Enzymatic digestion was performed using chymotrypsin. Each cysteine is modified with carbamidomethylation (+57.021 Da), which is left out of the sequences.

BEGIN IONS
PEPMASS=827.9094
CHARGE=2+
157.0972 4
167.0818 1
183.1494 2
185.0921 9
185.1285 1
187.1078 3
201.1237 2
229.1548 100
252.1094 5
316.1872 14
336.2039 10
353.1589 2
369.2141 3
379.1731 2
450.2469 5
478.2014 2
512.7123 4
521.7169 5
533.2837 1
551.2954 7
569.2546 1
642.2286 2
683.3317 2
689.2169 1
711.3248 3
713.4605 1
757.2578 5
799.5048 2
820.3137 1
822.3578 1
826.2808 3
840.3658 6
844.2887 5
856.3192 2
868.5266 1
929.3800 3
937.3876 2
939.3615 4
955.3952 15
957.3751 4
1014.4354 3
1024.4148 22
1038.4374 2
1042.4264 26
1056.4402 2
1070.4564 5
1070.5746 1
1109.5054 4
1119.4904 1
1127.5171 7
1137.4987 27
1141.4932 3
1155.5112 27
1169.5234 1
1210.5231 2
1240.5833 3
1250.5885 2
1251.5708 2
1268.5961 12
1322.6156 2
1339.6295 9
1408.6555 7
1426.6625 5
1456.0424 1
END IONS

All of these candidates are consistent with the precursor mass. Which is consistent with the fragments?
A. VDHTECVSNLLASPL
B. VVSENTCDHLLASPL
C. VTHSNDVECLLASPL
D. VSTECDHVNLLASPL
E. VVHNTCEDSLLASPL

Option E, VVHNTCEDSLLASPL. Looking at matched b and y ions, we get 8 for A, 9 for B, 9 for C, 9 for D and 15 for E.

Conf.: secure, 99%
Peak assignments: {"int(SP-CO)": 157.0972, "int(SP-H2O)": 167.0818, "int(SP)": 185.0921, "int(LA)": 185.1285, "int(SL)": 201.1237, "y2": 229.1548, "int(HN)": 252.1094, "y3": 316.1872, "b3": 336.2039, "int(HNT)": 353.1589, "y4-H2O": 369.2141, "b4": 450.2469, "b8++": 478.2014, "b9-H2O++": 512.7123, "b9++": 521.7169, "b5-H2O": 533.2837, "b5": 551.2954, "b10-H2O++": 569.2546, "a6": 683.3317, "b6": 711.3248, "b7-H2O": 822.3578, "b7": 840.3658, "b8-H2O": 937.3876, "b8": 955.3952, "a9": 1014.4354, "b9-H2O": 1024.4148, "b9": 1042.4264, "a10": 1127.5171, "b10-H2O": 1137.4987, "b10": 1155.5112, "b11-H2O": 1250.5885, "b11-NH3": 1251.5708, "b11": 1268.5961, "b12-NH3": 1322.6156, "b12": 1339.6295, "b13-H2O": 1408.6555, "b13": 1426.6625}